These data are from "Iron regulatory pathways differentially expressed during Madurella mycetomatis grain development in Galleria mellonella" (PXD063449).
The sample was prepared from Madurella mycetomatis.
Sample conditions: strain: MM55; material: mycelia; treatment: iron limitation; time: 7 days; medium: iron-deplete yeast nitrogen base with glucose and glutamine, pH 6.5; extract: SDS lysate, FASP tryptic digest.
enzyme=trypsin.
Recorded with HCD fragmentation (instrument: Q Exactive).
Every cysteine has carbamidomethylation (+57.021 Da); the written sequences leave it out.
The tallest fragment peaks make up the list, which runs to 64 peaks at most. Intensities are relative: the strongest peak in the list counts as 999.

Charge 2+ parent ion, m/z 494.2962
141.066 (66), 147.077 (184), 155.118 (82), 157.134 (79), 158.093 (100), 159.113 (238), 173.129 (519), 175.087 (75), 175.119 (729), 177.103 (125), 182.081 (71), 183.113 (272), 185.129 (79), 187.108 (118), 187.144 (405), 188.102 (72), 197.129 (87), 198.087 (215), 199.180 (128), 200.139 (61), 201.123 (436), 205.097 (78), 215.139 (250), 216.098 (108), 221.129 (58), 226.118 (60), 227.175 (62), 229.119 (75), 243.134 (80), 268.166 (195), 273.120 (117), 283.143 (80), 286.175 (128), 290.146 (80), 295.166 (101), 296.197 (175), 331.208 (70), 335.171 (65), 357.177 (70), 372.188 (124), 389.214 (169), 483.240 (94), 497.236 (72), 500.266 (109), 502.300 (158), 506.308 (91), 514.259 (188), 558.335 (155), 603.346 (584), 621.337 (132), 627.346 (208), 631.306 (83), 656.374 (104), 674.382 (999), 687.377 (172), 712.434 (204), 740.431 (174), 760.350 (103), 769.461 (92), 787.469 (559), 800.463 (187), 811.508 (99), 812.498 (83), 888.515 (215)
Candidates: {"VTIATLVDR": 0.99}
Chemical formula: C43H78N12O14
Calculated monoisotopic mass: 986.5760 Da
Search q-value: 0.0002
Source protein: 40S ribosomal protein S25 (MMYC01_202287, A0A175W811)
Residues: 48-56
Taxon: Madurella mycetomatis
Measured neutral mass: 986.578 Da
Residues whose order the peaks leave open: none
Assigned peaks:
674.382: y6
175.119: y1
603.346: y5
787.469: y7
173.129: a2
201.123: b2
187.144: internal TI-CO
183.113: b2-H2O
215.139: internal TI
888.515: y8
268.166: internal TIA-H2O
296.197: b3-H2O
389.214: y3
502.300: y4
286.175: internal TIA
372.188: y3-NH3
273.120: y2-NH3
656.374: y6-H2O
158.093: y1-NH3
769.461: y7-H2O
197.129: internal TI-H2O
290.146: y2
185.129: internal IA
157.134: internal IA-CO